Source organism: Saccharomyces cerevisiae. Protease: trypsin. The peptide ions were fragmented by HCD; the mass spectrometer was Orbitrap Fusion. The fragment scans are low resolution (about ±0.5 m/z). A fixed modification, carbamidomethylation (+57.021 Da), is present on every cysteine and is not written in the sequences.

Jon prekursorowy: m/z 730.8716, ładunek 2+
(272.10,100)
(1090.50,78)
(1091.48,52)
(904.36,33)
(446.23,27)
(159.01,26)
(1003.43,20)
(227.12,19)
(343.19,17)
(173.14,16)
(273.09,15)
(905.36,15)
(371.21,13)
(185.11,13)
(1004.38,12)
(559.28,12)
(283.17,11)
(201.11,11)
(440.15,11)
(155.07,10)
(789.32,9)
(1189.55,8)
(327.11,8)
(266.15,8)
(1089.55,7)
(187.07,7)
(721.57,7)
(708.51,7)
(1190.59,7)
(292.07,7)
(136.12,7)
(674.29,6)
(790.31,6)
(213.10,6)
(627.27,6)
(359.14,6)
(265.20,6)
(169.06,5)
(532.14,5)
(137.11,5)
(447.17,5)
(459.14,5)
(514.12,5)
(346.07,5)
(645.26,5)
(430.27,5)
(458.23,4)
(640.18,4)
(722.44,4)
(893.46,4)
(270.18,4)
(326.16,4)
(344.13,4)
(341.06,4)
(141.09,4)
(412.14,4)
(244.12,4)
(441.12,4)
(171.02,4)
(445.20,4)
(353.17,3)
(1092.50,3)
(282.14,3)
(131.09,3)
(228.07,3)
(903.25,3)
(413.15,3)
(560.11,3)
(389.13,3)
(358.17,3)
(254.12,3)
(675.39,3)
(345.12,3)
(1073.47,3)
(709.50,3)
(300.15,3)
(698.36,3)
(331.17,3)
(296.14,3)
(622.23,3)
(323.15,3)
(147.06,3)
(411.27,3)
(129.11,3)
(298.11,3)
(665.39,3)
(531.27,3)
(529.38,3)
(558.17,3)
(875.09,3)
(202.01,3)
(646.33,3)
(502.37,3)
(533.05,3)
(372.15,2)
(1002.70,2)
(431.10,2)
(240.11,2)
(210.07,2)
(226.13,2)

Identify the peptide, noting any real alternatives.
1. TGLVSVDDDIYQK[+8.0142], probability 0.99

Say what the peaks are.
mz,ion
131.09,a2
136.12,immonium Y
141.09,b2-H2O
155.07,y1
159.01,b2
244.12,a3
254.12,b3-H2O
266.15,y2-NH3
272.10,b3
283.17,y2
343.19,a4
353.17,b4-H2O
371.21,b4
372.15,b4 iso1
430.27,a5
440.15,b5-H2O
441.12,b5-H2O iso1
446.23,y3
447.17,y3 iso1
458.23,b5
559.28,y4
560.11,y4 iso1
674.29,y5
675.39,y5 iso1
789.32,y6
904.36,y7
905.36,y7 iso1
1003.43,y8
1004.38,y8 iso1
1073.47,y9-NH3
1090.50,y9
1091.48,y9 iso1
1189.55,y10
1190.59,y10 iso1

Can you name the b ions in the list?
b2, b3, b4 and b5.

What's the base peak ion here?
That's b3 at m/z 272.10, in other words the first 3 residues (TGL), charge 1+.

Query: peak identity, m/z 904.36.
Identity of m/z 904.36: y7 - the last 7 residues (DDDIYQK), charge 1+.